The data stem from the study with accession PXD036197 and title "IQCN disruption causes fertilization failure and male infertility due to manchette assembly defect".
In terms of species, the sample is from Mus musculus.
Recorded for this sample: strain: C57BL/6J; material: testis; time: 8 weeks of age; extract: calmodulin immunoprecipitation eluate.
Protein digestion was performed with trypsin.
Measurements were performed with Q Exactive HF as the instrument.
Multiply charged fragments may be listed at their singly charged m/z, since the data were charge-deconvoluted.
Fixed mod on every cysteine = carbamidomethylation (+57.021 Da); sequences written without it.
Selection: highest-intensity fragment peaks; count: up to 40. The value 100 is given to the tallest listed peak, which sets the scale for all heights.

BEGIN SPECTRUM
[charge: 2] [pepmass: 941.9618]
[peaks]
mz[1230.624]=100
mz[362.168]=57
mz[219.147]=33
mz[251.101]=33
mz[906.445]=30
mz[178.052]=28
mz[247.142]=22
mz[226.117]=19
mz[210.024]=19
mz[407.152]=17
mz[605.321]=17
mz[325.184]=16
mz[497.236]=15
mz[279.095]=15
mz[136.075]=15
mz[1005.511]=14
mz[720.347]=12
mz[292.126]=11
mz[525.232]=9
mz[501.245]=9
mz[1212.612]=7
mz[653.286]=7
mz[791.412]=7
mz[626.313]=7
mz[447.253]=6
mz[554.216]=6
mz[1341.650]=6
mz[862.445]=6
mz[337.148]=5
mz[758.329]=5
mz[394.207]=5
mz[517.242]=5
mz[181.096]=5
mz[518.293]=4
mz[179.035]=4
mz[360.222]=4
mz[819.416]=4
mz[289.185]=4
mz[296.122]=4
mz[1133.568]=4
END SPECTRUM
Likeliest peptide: FVDYQPQVSVDSASAAAK - 99%
Mods: none
Mass error: -1.0 ppm
Protein match: Acrosomal protein KIAA1210 (Kiaa1210, E9Q0C6)
Protein positions: 1403-1420
Measured neutral mass: 1881.909 Da
Peptide ends: one end was not made by the enzyme
Residues the ladder does not order: F1-V2, A16-K18
Identified fragments: Y immonium at 136.075 | a2 at 219.147 | int(QP) at 226.117 | b2 at 247.142 | int(DY-CO) at 251.101 | int(DY) at 279.095 | y3 at 289.185 | int(YQ) at 292.126 | int(PQV) at 325.184 | y4 at 360.222 | b3 at 362.168 | int(DYQ) at 407.152 | y5 at 447.253 | a4 at 497.236 | y6 at 518.293 | b4 at 525.232 | y7 at 605.321 | int(PQVSVD) at 626.313 | b5 at 653.286 | y8 at 720.347 | y9 at 819.416 | y10 at 906.445 | y11 at 1005.511 | y12 at 1133.568 | y13-H2O at 1212.612 | y13 at 1230.624 | y14-NH3 at 1341.650